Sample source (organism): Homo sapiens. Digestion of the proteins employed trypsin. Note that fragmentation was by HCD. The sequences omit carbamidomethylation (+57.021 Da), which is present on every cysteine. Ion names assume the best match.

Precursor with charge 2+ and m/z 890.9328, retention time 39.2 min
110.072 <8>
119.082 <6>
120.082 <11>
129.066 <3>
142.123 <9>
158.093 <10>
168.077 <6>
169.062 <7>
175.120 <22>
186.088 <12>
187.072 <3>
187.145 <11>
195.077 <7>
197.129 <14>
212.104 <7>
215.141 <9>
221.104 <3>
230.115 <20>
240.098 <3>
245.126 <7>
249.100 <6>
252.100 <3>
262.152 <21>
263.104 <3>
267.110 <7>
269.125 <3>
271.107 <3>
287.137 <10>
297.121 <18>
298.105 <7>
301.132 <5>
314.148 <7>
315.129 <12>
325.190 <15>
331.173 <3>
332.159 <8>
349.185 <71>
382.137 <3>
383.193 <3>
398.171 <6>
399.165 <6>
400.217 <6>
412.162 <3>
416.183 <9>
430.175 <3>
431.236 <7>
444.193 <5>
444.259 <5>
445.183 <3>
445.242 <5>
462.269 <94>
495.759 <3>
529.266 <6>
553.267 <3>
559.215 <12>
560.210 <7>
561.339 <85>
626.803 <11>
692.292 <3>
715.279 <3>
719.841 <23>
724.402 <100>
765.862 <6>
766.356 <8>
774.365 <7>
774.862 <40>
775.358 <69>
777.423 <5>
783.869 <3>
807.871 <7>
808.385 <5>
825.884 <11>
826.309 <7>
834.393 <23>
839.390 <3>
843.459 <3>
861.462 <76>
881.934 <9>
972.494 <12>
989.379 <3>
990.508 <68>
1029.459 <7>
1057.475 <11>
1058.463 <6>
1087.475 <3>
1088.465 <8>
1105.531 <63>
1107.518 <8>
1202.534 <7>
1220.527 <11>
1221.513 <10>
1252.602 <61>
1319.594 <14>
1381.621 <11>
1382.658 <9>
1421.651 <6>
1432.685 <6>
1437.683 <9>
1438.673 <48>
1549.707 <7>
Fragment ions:
y1 +R: 175.120
y2 +S: 262.152
y3 +S: 349.185
y4 +L: 462.269
y5 +V: 561.339
y6 +Y: 724.402
y7 +H: 861.462
y7^2: 431.236
y8 +E: 990.508
y8^2: 495.759
y9 +D: 1105.531
y9^2: 553.267
y10 +F: 1252.602
y10^2: 626.803
y12 +GQ[+0.9840]: 1438.673
y12^2: 719.841
y13^2 +Q: 783.869
y14^2 +T: 834.393
b2 +IT: 215.141
b4 +QG: 400.217
b5 +Q[+0.9840]: 529.266
b9: 1057.475
b10 +Y: 1220.527
b11 +V: 1319.594
b12 +L: 1432.685
y1-NH3: 158.093
y2-NH3: 245.126
y3-H2O: 331.173
y3-NH3: 332.159
y4-H2O: 444.259
y4-NH3: 445.242
y7-H2O: 843.459
y8-H2O: 972.494
y12-NH3: 1421.651
y13-NH3: 1549.707
y13-H2O^2: 774.862
y13-NH3^2: 775.358
y14-NH3^2: 825.884
b2-H2O: 197.129
b3-H2O: 325.190
b4-NH3: 383.193
b10-H2O: 1202.534
a2: 187.145
parent-H2O^2: 881.934
internal QG: 186.088
internal GQ[+0.9840]: 187.072
internal TQ-H2O: 212.104
internal TQ: 230.115
internal EH-H2O: 249.100
internal FD: 263.104
internal EH: 267.110
internal TQG-H2O: 269.125
internal TQG: 287.137
internal HY: 301.132
internal QGQ[+0.9840]: 315.129
internal DEH: 382.137
internal EHY-H2O: 412.162
internal TQGQ[+0.9840]: 416.183
internal EHY: 430.175
Imm-H: 110.072
Imm-F: 120.082
Best candidate: ITQGQ[+0.9840]FDEHYVLSSR [0.99]
Molecular formula: C78H117N21O27
Error: +4.6 ppm
Cleavages seen: 14 of 14
Protein's organism: Homo sapiens
Stretches of unproven order: none